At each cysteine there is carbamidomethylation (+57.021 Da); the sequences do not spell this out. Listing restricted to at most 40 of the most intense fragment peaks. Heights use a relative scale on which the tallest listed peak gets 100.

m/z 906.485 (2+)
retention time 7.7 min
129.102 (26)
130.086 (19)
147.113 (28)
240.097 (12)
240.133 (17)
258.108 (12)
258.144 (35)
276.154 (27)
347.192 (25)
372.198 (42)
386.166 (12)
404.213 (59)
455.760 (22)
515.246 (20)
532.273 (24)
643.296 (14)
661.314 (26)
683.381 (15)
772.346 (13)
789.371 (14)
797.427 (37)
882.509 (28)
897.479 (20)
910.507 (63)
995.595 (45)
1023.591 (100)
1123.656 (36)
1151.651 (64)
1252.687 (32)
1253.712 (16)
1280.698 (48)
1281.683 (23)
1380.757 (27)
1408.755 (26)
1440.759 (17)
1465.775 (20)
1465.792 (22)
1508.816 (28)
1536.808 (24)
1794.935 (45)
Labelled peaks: y1 +K 147.113; y2 +E 276.154; y3 +A 347.192; y4 +G 404.213; y5 +Q 532.273; y6 +E 661.314; y7 +Q 789.371; y13 1440.759; b4 372.198; b7 +PTI 683.381; b8 +N 797.427; b9 +L 910.507; b9++ 455.760; b10 +L 1023.591; b11 +Q 1151.651; b12 +E 1280.698; b13 +Q 1408.755; b14 +G 1465.775; b15 +A 1536.808; y1-H2O 129.102; y1-NH3 130.086; y2-H2O 258.144; y5-NH3 515.246; y6-H2O 643.296; y7-NH3 772.346; a9 882.509; a10 995.595; a11 1123.656; a13 1380.757; a15 1508.816; p-H2O++ 897.479; int QE-H2O 240.097; int QE 258.108; int QEQ 386.166
Assignment: SAGRPTINLLQEQGAEK - confident, 99%
Chemical formula: C76H130N24O27
Theoretical neutral mass: 1810.9537 Da
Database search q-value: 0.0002
Measured neutral mass: 1810.955 Da
Order taken from the database: S1-R4, P5-I7

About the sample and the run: Sample details: material: cells. Proteins were digested with trypsin. The mass spectrometer used for acquisition was Orbitrap Fusion Lumos.